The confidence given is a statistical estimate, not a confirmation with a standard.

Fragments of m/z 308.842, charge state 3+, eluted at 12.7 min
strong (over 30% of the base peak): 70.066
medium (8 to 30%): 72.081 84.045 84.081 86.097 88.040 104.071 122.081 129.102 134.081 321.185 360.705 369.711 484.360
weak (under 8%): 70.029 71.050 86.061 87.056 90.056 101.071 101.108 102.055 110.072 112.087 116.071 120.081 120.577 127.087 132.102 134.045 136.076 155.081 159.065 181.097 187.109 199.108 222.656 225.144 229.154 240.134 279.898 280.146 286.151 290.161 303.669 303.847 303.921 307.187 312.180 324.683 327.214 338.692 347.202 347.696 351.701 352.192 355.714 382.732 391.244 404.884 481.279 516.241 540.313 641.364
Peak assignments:
70.066 → immonium P
84.045 → immonium E-H2O
84.081 → immonium K-NH3
90.056 → y_1
101.108 → a_1
102.055 → immonium E
187.109 → y_2
240.134 → b_2-H2O
312.180 → b_6-H2O++
321.185 → b_6++
360.705 → b_7-H2O++
369.711 → b_7++
641.364 → b_6
Suggested sequence: KEKPTGPPA - 0.75 or another sequence or form - 0.25
Precursor neutral mass: 923.504 Da

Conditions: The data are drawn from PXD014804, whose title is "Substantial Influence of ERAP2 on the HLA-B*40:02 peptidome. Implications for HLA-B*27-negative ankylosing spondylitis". organism=Homo sapiens. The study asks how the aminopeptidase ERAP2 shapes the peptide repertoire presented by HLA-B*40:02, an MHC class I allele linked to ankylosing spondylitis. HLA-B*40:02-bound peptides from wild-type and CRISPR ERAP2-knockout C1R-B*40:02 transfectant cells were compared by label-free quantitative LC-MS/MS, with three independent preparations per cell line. Conditions of this sample: strain: HMy2.C1R transfected with HLA-B*40:02; material: B lymphoblastoid cells; extract: HLA class I-bound peptides (W6/32 immunoaffinity, acid elution). The spectra come from peptides that were not subjected to protease digestion. Run on Q Exactive, fragmented with HCD.